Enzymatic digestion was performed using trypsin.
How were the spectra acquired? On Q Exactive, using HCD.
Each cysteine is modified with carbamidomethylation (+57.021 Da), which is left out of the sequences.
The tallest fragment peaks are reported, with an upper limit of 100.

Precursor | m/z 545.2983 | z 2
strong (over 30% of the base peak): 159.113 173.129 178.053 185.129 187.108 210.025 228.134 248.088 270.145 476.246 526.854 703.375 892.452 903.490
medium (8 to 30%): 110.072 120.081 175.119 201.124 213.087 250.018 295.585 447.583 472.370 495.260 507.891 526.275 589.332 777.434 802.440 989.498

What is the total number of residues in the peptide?
10 amino acid residues.

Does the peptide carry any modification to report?
No modification to report.

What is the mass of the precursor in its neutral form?
It is 1088.582 Da, since (m/z − 1.00728) × 2 gives that value.

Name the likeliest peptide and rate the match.
SVTVNIVSDR, probability 99%

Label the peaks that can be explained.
{"a2": 159.113, "VT-CO internal": 173.129, "y1": 175.119, "b2": 187.108, "VT internal": 201.124, "NI internal": 228.134, "b3-H2O": 270.145, "y4": 476.246, "y5": 589.332, "y6": 703.375, "y7": 802.440, "y8": 903.490}

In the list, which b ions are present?
b2.

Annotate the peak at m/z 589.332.
Identity of m/z 589.332: y5 - the last 5 residues (IVSDR), charge 1+.